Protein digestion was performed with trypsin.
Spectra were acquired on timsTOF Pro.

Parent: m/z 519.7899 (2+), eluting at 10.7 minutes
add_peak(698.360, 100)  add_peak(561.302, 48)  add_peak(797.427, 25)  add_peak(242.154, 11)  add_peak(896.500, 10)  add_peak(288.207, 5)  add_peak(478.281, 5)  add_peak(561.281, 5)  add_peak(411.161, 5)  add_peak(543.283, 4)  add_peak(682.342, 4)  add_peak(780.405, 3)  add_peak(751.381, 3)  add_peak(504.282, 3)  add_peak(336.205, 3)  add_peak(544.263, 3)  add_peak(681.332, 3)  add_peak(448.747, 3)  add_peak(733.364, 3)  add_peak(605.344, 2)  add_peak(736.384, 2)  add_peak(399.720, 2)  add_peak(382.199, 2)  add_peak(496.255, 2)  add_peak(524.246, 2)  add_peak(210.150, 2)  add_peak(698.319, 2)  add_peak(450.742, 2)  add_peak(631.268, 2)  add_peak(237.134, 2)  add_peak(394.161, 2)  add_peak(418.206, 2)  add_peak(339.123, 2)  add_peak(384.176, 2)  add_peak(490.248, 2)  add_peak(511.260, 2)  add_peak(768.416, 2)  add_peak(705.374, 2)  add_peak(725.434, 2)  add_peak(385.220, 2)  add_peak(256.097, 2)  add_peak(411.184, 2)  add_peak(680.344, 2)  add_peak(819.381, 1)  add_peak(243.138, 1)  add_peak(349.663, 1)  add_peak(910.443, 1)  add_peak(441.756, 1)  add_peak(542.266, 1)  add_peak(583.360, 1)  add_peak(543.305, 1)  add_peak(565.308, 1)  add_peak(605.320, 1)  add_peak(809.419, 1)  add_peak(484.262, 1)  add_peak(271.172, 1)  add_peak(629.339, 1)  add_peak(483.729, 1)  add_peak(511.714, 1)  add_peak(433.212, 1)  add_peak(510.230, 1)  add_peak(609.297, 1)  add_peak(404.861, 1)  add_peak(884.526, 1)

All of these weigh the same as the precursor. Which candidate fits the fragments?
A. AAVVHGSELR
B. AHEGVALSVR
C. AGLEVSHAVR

Answer A: AAVVHGSELR.

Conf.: 0.99
Peak assignments:
  698.36 y6
  561.30 y5
  797.43 y7
  242.15 b3
  896.50 y8
  288.21 y2
  478.28 b5
  411.16 int HGSE
  543.28 y5-H2O
  780.41 y7-NH3
  751.38 b8
  504.28 y4
  336.21 int VVH
  544.26 y5-NH3
  681.33 y6-NH3
  448.75 y8^2
  733.36 b8-H2O
  237.13 int VH
  680.34 y6-H2O
  484.26 y9^2
  271.17 y2-NH3